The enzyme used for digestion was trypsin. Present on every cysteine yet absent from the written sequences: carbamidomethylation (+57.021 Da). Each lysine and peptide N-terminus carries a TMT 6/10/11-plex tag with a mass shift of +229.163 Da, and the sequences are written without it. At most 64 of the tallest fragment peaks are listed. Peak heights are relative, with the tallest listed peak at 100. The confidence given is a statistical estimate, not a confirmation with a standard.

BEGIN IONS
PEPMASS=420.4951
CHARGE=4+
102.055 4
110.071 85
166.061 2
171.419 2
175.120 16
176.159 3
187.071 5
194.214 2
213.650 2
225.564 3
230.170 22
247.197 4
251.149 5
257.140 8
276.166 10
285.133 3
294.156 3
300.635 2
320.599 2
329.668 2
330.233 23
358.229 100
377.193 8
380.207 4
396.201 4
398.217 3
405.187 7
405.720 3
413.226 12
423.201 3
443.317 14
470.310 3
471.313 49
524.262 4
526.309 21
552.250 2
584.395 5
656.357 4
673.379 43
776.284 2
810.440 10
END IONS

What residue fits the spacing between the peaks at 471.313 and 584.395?
A gap of 113.082 fits leucine or isoleucine (L/I), residue mass 113.084.

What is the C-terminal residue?
It is arginine (R).

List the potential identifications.
QILEGVHFLHTR, probability 99%

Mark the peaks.
102.055 imm E, 110.071 imm H, 175.120 y1, 187.071 int EG, 230.170 cleaved tag, 251.149 int LH, 257.140 int HF-28, 276.166 y2, 285.133 int HF, 294.156 int GVH, 330.233 a1, 358.229 b1, 396.201 y3-17, 398.217 int HFL, 405.720 y6^2, 413.226 y3, 423.201 int EGVH, 443.317 a2, 471.313 b2, 526.309 y4, 584.395 b3, 656.357 y5-17, 673.379 y5, 810.440 y6

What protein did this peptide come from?
Serine/threonine-protein kinase 17A (STK17A, Q9UEE5), residues 169 to 180.

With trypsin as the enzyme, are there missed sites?
It has none.